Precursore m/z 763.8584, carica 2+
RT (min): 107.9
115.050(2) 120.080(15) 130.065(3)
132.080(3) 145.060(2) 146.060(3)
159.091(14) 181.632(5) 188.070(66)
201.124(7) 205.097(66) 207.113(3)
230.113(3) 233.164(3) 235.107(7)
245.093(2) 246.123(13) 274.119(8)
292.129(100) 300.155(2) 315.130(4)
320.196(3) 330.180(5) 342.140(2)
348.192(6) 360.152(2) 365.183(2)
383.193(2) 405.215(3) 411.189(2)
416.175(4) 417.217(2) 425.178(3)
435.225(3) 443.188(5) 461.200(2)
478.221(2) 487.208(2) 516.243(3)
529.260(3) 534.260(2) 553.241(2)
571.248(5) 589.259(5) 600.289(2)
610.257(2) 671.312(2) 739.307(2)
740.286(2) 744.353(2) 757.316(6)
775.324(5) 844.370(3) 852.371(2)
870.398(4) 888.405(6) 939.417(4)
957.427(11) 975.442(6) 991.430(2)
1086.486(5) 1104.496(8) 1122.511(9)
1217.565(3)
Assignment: GSGSATQGEISFISW (confidence 99%)
Modifications: none
Elemental formula: C67H99N17O24
Monoisotopic mass: 1525.7049 Da
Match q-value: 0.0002
Specificity: one end was not made by the enzyme
Residues the ladder does not order: G1-S2, G3-A5, G8-E9
Ion assignments: 120.080 imm. F | 145.060 b2 | 159.091 imm. W | 201.124 IS internal | 205.097 y1 | 207.113 SF-CO internal | 230.113 TQ internal | 235.107 SF internal | 274.119 y2-H2O | 292.129 y2 | 300.155 GEI internal | 315.130 QGE internal | 330.180 ISF-H2O internal | 342.140 b5-H2O | 348.192 ISF internal | 360.152 b5 | 405.215 y3 | 416.175 TQGE internal | 435.225 SFIS internal | 443.188 b6-H2O | 461.200 b6 | 571.248 b7-H2O | 589.259 b7 | 757.316 b9-H2O | 775.324 b9 | 870.398 b10-H2O | 888.405 b10 | 957.427 b11-H2O | 975.442 b11 | 1104.496 b12-H2O | 1122.511 b12

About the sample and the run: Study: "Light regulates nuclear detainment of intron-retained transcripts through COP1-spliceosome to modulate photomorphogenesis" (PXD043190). The sample originates from Arabidopsis thaliana. Protease: trypsin. Measured on Orbitrap Fusion (HCD).